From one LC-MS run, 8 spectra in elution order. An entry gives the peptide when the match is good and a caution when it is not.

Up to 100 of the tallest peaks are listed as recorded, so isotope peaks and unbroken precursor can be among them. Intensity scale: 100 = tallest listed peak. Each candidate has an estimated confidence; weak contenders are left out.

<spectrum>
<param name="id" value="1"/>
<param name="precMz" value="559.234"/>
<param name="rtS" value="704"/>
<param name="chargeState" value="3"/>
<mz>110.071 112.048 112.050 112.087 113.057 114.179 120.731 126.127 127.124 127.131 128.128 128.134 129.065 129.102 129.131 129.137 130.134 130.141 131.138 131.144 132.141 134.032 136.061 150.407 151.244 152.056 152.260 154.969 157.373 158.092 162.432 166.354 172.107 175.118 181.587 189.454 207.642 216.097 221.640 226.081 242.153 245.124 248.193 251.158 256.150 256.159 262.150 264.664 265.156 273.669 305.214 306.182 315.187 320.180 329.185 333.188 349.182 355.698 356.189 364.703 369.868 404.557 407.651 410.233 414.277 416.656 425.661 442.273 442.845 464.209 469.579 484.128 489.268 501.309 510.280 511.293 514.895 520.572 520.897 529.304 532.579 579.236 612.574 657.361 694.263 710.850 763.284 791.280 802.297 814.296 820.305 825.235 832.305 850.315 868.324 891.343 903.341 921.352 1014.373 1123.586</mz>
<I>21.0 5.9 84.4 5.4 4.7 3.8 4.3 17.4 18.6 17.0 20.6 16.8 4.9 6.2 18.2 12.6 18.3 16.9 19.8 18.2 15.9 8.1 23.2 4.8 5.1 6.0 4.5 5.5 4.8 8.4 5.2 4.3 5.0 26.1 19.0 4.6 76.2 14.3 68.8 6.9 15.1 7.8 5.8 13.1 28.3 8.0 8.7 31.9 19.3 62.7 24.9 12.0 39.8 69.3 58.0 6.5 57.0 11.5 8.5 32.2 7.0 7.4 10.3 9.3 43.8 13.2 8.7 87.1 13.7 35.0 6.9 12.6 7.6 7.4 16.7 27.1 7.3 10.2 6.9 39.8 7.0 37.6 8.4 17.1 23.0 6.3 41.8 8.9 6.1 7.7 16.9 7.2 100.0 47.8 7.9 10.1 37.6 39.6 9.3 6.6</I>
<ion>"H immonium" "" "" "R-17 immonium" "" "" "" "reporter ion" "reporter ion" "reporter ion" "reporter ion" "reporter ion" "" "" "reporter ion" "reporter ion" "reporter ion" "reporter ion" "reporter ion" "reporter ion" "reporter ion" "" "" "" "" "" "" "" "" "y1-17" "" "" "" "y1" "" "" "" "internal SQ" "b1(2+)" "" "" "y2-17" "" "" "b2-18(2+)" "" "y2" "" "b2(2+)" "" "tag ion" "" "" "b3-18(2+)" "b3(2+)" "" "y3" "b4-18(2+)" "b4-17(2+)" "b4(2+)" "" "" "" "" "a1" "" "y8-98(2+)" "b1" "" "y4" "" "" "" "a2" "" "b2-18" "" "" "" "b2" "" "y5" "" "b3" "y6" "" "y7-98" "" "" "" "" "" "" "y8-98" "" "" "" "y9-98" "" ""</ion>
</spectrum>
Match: (+304.21)-HSQASS(+79.97)DDDSSR
Assignment confidence: 95%
Other candidates: nothing close
PTMs: a TMTpro tag on the N-terminus and phosphorylation on S6
Molecular formula: C55[13C]7H100N19[15N]2O31P
Taxon: Mus musculus
Observed mass: 1674.680 Da

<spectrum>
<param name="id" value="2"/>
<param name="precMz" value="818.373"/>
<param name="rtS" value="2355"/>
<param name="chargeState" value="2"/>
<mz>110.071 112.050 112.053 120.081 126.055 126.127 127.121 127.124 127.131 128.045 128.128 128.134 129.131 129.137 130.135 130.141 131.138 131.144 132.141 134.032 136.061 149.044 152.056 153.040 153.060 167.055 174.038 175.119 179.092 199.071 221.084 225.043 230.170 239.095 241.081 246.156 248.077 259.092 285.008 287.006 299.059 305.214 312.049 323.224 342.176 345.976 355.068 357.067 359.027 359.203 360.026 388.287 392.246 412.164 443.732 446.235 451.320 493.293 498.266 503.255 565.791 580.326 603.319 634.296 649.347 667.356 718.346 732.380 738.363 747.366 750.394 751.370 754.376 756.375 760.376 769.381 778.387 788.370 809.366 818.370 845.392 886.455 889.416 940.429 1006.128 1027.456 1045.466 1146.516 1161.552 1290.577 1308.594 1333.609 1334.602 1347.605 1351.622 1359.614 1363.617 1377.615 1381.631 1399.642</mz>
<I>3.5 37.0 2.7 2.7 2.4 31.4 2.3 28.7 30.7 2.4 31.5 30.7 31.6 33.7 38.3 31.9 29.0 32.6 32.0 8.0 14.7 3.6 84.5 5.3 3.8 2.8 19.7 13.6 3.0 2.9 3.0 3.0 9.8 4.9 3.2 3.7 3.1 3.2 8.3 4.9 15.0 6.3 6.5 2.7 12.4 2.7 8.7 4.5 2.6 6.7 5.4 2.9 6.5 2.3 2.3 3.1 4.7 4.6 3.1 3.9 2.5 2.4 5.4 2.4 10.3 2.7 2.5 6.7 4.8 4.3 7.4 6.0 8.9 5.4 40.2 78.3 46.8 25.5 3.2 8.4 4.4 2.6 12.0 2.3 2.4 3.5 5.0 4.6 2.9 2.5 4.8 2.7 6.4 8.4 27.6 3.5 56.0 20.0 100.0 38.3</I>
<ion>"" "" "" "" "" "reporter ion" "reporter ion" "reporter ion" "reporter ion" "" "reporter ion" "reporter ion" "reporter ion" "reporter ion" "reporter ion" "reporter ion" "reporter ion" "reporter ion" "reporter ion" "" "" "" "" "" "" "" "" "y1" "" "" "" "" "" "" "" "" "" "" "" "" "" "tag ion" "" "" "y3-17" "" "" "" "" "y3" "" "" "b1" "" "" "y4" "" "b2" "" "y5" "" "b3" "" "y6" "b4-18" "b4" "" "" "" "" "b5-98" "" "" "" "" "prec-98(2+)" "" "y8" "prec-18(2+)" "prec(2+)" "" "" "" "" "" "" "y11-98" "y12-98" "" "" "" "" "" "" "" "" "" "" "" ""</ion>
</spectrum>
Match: (+304.21)-STSST(+79.97)PGMGSPSR
Assignment confidence: 50%
Other candidates: (+304.21)-STSS(+79.97)TPGMGSPSR, probability 50%
These differ only in where the modification sits.
Taxon: Mus musculus
Observed mass: 1634.731 Da

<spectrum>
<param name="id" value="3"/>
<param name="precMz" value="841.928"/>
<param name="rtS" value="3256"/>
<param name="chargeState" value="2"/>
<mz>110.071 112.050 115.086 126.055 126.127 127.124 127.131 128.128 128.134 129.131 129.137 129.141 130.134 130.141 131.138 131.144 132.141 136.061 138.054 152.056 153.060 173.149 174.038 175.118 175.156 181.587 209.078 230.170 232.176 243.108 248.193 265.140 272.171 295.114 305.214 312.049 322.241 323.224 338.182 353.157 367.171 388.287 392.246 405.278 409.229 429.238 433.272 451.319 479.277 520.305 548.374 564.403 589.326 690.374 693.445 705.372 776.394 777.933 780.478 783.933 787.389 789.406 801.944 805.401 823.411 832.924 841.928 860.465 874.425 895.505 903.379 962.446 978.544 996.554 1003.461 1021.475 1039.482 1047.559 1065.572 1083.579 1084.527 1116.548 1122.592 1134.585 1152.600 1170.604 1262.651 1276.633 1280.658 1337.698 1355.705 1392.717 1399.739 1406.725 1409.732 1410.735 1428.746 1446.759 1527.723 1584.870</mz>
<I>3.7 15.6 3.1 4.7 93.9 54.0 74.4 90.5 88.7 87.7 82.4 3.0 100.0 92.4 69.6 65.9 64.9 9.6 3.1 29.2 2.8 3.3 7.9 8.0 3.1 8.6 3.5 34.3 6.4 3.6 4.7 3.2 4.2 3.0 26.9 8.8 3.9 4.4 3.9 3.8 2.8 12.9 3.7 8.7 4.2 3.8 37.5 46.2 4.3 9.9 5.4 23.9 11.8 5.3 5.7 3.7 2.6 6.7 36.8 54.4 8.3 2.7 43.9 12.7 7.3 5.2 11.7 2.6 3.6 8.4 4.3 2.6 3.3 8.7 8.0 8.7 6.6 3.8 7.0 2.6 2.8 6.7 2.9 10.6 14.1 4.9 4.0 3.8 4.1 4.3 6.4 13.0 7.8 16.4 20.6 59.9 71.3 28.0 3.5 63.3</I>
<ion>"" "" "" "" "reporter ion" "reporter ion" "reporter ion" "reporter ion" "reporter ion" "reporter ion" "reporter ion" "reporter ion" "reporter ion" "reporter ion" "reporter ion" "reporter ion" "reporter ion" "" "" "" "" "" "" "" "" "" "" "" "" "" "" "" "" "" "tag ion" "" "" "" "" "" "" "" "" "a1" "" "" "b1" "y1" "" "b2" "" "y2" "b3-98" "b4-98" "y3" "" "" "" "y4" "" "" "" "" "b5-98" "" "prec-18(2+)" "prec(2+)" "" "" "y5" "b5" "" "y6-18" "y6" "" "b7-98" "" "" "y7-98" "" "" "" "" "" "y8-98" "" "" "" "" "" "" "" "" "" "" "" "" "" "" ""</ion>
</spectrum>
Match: (+304.21)-QSS(+79.97)TDSELK(+304.21)
Assignment confidence: 75%
Other candidates: (+304.21)-QSST(+79.97)DSELK(+304.21), probability 25%
These differ only in where the modification sits.
Taxon: Mus musculus
Observed mass: 1681.841 Da

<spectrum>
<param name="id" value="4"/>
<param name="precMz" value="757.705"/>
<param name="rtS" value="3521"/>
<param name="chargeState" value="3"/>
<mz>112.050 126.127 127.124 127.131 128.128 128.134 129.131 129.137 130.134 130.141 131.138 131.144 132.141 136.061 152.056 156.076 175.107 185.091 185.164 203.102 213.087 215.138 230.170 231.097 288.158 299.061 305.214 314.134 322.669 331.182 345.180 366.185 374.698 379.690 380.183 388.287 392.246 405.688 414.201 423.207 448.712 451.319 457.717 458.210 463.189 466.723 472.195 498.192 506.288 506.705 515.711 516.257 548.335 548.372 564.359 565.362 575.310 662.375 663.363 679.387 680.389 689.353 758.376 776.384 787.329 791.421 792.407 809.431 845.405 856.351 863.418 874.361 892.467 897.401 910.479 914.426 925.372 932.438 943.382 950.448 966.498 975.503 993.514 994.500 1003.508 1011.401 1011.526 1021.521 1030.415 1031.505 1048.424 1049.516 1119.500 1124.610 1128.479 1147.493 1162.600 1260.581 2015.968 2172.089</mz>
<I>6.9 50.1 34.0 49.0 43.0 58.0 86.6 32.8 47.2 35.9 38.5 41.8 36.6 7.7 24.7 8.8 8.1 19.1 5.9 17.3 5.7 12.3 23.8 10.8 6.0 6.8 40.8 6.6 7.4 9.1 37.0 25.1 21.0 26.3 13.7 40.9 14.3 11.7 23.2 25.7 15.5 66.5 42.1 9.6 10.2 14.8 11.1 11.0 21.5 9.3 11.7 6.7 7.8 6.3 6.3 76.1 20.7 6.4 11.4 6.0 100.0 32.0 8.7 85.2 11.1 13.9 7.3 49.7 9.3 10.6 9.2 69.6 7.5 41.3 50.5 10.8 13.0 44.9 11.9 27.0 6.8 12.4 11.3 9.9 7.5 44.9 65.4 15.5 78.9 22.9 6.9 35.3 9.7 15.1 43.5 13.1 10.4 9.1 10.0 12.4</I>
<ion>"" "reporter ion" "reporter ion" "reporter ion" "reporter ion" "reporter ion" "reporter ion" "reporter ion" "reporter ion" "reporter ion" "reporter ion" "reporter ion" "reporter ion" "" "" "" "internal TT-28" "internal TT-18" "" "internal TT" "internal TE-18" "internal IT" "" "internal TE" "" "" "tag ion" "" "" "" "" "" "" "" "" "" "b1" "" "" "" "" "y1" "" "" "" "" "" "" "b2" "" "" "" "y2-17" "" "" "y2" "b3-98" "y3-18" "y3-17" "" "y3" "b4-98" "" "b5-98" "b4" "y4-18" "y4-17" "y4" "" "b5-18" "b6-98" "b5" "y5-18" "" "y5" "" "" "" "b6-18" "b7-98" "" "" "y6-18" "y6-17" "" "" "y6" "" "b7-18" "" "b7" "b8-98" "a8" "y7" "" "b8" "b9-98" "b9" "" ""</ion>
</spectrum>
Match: (+304.21)-SNS(+79.97)NSSSVITTEDNK(+304.21)
Assignment confidence: 99%
Other candidates: nothing close
PTMs: a TMTpro tag on the N-terminus, phosphorylation on S3 and a TMTpro tag on K15
Molecular formula: C77[13C]14H154N21[15N]4O39P
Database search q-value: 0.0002
Taxon: Mus musculus
Observed mass: 2270.093 Da

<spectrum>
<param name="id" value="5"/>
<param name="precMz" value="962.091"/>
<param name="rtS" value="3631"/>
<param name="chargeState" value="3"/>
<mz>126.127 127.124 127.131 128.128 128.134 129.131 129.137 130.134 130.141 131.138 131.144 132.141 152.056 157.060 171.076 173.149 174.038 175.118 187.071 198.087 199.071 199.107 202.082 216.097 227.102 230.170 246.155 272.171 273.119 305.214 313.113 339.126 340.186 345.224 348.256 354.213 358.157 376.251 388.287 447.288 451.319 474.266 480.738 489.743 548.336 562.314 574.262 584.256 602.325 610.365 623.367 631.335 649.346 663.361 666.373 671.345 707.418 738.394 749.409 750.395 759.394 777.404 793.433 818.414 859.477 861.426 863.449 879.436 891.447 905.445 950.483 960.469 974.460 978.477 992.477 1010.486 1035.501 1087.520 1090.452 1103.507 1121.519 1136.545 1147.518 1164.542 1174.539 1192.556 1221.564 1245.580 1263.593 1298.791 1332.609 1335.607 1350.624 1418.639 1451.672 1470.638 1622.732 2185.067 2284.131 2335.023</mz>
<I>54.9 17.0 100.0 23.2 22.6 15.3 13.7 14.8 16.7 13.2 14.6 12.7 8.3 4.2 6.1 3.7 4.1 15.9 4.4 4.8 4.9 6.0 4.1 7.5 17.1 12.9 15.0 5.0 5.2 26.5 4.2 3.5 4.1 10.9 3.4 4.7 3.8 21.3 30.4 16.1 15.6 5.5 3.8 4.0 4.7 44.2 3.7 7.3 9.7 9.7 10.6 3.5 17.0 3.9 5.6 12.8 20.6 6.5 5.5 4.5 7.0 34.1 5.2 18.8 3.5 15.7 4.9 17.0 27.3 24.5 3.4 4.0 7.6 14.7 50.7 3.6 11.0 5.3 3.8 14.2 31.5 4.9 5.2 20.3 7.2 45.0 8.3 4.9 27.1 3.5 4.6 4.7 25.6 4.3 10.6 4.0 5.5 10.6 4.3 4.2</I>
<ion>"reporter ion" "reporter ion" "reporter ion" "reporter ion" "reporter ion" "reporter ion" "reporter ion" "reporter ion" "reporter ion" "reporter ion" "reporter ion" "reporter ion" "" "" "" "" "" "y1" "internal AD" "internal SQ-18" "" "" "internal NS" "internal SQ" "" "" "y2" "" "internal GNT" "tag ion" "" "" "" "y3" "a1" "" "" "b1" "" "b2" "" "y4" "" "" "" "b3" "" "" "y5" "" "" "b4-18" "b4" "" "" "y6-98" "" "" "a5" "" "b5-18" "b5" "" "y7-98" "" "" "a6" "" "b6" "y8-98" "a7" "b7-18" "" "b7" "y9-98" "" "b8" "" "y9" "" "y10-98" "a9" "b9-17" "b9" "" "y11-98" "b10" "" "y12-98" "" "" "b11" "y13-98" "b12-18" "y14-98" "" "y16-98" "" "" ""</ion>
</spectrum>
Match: (+304.21)-AADSQNSGEGNTSAAESSFS(+79.97)QEVAR
Assignment confidence: 99%
Other candidates: nothing close
PTMs: a TMTpro tag on the N-terminus and phosphorylation on S20
Molecular formula: C106[13C]7H180N33[15N]2O51P
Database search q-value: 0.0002
Taxon: Mus musculus
Observed mass: 2883.251 Da

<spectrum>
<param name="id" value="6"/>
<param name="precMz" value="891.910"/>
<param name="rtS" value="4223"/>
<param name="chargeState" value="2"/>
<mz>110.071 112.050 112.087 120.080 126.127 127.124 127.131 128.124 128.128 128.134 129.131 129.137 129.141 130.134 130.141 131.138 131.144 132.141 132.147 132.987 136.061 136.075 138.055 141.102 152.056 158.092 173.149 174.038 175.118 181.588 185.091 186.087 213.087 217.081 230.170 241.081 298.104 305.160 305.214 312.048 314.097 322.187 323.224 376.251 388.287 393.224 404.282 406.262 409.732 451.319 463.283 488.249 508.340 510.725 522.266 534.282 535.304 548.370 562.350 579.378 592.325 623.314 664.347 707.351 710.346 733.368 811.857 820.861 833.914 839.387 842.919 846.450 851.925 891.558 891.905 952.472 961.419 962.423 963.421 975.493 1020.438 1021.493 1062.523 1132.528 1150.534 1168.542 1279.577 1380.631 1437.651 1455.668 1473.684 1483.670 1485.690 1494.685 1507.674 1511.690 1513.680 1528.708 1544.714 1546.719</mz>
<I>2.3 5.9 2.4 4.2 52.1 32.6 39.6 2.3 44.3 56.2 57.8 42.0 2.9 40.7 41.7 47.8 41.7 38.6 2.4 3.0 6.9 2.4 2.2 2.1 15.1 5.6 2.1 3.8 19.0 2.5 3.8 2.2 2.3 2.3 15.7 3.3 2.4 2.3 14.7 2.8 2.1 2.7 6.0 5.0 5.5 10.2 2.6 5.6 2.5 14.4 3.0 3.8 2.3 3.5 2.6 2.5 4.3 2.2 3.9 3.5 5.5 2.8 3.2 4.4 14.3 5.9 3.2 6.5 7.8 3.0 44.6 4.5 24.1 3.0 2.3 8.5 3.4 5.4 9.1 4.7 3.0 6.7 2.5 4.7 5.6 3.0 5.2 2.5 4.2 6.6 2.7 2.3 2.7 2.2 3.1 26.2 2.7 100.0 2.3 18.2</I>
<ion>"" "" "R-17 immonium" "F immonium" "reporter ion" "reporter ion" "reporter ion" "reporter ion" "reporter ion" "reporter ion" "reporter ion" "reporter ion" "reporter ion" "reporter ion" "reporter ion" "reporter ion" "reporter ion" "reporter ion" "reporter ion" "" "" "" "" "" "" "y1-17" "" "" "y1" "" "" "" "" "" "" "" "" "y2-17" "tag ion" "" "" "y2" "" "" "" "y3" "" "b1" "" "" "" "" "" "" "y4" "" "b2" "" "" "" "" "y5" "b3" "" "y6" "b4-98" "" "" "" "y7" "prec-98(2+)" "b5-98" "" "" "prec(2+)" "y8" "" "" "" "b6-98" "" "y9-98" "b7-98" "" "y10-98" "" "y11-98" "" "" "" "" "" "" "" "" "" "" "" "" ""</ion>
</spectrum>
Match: (+304.21)-TEES(+79.97)LESTEAFR
Assignment confidence: 99%
Other candidates: nothing close
PTMs: a TMTpro tag on the N-terminus and phosphorylation on S4
Molecular formula: C66[13C]7H117N16[15N]2O31P
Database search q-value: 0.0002
Taxon: Mus musculus
Observed mass: 1781.805 Da

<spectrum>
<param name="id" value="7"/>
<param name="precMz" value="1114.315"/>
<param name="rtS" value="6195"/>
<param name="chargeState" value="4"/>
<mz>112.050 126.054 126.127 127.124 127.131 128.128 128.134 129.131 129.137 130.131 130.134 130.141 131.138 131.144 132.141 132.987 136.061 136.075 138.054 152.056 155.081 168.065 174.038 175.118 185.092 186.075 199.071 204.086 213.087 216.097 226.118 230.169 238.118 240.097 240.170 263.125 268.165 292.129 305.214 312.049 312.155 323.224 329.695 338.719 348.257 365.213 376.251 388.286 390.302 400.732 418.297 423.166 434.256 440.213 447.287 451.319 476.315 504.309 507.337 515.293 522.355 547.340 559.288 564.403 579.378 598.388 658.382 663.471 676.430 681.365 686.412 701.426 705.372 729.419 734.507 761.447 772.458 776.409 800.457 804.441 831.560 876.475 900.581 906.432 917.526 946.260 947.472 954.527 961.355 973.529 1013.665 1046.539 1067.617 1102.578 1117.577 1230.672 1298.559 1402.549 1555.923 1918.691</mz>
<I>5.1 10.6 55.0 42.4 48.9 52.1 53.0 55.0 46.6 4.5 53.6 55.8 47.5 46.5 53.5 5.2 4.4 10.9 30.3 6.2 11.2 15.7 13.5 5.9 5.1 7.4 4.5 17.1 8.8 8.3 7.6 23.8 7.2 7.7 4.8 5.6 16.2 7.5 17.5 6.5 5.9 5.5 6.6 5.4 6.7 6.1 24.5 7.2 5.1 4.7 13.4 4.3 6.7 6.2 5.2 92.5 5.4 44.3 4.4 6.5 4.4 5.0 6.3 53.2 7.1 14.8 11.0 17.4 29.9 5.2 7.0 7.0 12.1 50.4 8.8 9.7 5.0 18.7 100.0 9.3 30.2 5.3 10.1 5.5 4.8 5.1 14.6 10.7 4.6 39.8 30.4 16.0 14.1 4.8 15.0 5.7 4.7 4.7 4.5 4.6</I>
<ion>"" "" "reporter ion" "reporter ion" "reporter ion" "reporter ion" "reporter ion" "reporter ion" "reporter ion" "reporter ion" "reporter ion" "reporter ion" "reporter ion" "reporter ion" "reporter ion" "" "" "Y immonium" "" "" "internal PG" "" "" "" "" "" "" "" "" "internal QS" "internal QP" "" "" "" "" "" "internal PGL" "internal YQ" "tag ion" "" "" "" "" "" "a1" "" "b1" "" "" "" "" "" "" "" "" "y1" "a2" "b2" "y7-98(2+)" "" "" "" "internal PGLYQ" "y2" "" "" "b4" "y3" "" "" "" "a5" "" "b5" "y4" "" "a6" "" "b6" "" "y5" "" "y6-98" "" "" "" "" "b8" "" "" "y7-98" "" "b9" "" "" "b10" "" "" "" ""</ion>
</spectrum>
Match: (+304.21)-AQPGAAPGLYQQSAEGSSGQSTATNSQSYTIIS(+79.97)PAVLK(+304.21)
Assignment confidence: 90%
Other candidates: nothing close
PTMs: a TMTpro tag on the N-terminus, phosphorylation on S33 and a TMTpro tag on K38
Molecular formula: C177[13C]14H308N47[15N]4O68P
Taxon: Mus musculus
Observed mass: 4453.231 Da

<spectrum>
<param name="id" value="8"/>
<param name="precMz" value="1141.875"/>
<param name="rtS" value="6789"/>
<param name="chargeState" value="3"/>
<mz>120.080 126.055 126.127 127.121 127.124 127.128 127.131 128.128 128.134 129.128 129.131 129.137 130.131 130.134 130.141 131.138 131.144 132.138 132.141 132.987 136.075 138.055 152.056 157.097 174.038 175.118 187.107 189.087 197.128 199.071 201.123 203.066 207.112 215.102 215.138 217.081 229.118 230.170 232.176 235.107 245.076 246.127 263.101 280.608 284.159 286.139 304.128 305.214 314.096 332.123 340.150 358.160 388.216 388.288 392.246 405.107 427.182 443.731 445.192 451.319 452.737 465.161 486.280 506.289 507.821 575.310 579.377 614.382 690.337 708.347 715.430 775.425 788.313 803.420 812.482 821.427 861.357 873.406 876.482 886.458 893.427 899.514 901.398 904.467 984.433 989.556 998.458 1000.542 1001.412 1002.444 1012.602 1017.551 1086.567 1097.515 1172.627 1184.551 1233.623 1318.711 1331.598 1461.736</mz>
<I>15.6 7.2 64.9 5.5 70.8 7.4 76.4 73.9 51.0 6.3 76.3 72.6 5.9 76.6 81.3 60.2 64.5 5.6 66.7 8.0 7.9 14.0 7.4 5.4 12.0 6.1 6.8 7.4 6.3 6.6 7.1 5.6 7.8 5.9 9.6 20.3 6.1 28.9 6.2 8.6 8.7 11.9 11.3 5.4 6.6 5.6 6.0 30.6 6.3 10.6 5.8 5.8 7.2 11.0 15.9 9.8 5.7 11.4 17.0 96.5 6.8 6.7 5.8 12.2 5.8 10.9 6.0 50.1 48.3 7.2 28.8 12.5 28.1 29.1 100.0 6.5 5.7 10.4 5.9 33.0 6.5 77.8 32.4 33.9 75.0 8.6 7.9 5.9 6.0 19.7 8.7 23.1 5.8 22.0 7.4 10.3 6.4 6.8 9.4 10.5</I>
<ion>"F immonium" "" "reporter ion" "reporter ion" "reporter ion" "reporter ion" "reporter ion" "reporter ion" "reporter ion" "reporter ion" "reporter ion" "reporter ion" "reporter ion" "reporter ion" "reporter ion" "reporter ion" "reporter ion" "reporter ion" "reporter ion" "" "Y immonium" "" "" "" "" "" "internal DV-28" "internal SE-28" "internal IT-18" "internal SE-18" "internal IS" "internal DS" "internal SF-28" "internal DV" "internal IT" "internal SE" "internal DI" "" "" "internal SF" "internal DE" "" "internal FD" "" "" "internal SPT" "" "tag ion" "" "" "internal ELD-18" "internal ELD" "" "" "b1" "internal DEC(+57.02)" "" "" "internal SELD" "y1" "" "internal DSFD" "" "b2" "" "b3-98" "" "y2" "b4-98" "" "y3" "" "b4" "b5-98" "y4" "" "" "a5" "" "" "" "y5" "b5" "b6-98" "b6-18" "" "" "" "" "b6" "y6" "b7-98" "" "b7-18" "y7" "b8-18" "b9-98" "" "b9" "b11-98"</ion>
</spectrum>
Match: (+304.21)-SNS(+79.97)DITISELDVDSFDEC(+57.02)ISPTYK(+304.21)
Assignment confidence: 99%
Other candidates: nothing close
PTMs: a TMTpro tag on the N-terminus, phosphorylation on S3, carbamidomethylation on C18 and a TMTpro tag on K24
Molecular formula: C132[13C]14H230N29[15N]4O56PS
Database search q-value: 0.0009
Taxon: Mus musculus
Observed mass: 3422.603 Da

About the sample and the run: The sample originates from Mus musculus. Sample details: material: chondrocytes; extract: phosphopeptide enriched (Fe-NTA); fraction: 01. enzyme=trypsin. Run on Orbitrap Fusion Lumos.